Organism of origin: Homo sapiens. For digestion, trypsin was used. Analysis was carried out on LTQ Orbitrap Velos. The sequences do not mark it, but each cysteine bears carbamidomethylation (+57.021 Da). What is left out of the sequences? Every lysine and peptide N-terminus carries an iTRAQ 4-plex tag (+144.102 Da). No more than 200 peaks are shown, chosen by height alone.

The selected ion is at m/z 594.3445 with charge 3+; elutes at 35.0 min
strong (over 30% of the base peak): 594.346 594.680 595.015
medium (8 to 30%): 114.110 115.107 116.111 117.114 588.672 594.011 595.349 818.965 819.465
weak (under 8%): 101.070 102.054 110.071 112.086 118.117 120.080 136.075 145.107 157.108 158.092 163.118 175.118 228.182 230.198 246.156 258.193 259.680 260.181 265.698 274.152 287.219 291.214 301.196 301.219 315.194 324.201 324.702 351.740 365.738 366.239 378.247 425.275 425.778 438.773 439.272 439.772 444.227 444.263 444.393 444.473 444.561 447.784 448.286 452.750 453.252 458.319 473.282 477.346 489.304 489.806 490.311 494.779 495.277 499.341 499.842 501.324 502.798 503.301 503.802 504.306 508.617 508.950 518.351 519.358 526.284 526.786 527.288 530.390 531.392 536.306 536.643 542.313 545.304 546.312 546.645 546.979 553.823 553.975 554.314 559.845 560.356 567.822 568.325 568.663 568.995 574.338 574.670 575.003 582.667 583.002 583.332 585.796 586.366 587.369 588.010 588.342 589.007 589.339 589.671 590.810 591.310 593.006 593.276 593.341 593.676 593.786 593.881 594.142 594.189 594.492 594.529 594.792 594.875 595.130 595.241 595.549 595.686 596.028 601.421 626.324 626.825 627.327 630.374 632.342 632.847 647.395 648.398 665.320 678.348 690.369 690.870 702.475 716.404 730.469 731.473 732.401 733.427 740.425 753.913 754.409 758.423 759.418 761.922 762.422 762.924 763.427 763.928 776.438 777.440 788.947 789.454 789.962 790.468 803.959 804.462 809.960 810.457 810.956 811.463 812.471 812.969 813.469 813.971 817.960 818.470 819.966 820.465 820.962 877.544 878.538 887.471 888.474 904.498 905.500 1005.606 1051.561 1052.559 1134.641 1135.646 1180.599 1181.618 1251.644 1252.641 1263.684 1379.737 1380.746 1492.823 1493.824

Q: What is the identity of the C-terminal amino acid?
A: R, arginine.

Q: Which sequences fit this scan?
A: LKAEFQEEAKR
Chance of being right: 0.99
Other candidates: none close

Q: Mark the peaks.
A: precursor 3+ at 594.35, precursor 3+ M+1 at 594.68, precursor 3+ M+2 at 595.02, precursor 3+ M+3 at 595.35, reporter at 117.11, reporter at 115.11, reporter at 116.11, reporter at 114.11, precursor-NH3 3+ at 588.67, precursor-NH3 3+ M+1 at 589.01, y1 at 175.12, y7 2+ at 526.28, y10 2+ at 762.42, b6 2+ at 503.30, y3 2+ at 259.68, intact tag at 145.11, y5 at 776.44, b4 at 730.47, precursor-NH3 3+ M+2 at 589.34, precursor-H2O 3+ at 588.34, b4 2+ at 365.74, y4 at 647.40, y10 2+ M+1 at 762.92, y7 2+ M+1 at 526.79, y4 2+ at 324.20, b6 2+ M+1 at 503.80, y9 2+ at 626.32, y3 at 518.35, b5 2+ at 439.27, b7 2+ at 567.82, b2 at 530.39, b7 2+ M+1 at 568.33, b4 M+1 at 731.47, y10 2+ M+2 at 763.43, y5 M+1 at 777.44, y9 2+ M+1 at 626.83, b8 2+ at 632.34, b10 2+ at 803.96, imm. F at 120.08, precursor-NH3 3+ M+3 at 589.67, b4 2+ M+1 at 366.24, b5 2+ M+1 at 439.77, y9 at 1251.64, b1 at 258.19, y7 at 1051.56, y3 2+ M+1 at 260.18, y6 at 904.50, b5 at 877.54, b10 2+ M+1 at 804.46, b3 at 601.42, y4 M+1 at 648.40, y7 2+ M+2 at 527.29, y9 M+1 at 1252.64, y6-NH3 at 887.47, y4 2+ M+1 at 324.70, y5-NH3 at 759.42, internal KAE at 473.28, a1 at 230.20, y6 2+ at 452.75, b8 at 1263.68, b7 at 1134.64, y10 3+ at 508.62, y5-H2O at 758.42, y9 2+ M+2 at 627.33, y8 2+ at 590.81, y8 at 1180.60, b2 2+ at 265.70, y7 M+1 at 1052.56, imm. R-NH3 at 112.09, b3 2+ at 301.22, y10 3+ M+1 at 508.95, y3-NH3 at 501.32, y8 2+ M+1 at 591.31, y3 M+1 at 519.36, b6 2+ M+2 at 504.31, b8 2+ M+1 at 632.85, b6 at 1005.61, y6 M+1 at 905.50, y10-NH3 2+ at 753.91, y10 2+ M+3 at 763.93, y10-NH3 2+ M+1 at 754.41, y4-NH3 at 630.37, imm. Q at 101.07, a4 at 702.48, b7 M+1 at 1135.65, y1-NH3 at 158.09, y1-H2O at 157.11, y6 2+ M+1 at 453.25, reporter M+1 at 118.12, y4-H2O 2+ at 315.19, imm. E at 102.05, y6-NH3 M+1 at 888.47, b2 M+1 at 531.39